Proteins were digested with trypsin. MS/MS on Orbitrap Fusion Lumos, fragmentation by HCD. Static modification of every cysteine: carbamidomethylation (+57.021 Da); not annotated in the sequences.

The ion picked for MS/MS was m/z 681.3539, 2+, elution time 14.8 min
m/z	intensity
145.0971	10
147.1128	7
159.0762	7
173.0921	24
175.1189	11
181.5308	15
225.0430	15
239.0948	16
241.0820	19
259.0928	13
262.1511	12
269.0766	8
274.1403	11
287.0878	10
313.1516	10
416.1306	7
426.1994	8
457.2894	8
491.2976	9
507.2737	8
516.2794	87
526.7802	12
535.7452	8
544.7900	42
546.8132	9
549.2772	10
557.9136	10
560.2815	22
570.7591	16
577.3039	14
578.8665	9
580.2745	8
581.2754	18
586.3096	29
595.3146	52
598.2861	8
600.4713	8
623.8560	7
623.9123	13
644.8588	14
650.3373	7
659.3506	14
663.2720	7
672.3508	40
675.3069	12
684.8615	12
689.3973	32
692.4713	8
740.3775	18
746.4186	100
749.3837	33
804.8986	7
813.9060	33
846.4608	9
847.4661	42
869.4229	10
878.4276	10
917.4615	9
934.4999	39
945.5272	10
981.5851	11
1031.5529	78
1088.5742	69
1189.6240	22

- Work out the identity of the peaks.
  y1+ +R = 175.1189, y2+ +S = 262.1511, y7+ = 689.3973, y8+ +G = 746.4186, y9+ +T = 847.4661, y10+ +S = 934.4999, y11+ +P = 1031.5529, y11++ = 516.2794, y12+ +G = 1088.5742, y12++ = 544.7900, y13+ +T = 1189.6240, y13++ = 595.3146, b2+ +TA = 173.0921, b3+ +T = 274.1403, y11-H2O++ = 507.2737, y13-H2O++ = 586.3096, b4-H2O+ = 313.1516, b7-H2O+ = 598.2861, a2+ = 145.0971, p-H2O++ = 672.3508, internal TG = 159.0762

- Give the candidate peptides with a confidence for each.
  {"TATGPSTGGGTVISR": "99%"}

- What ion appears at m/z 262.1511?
  Peak m/z 262.1511 -> y2+: the last 2 residues (SR), charge 1+.

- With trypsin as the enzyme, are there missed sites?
  None were missed.

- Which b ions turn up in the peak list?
  b2 and b3.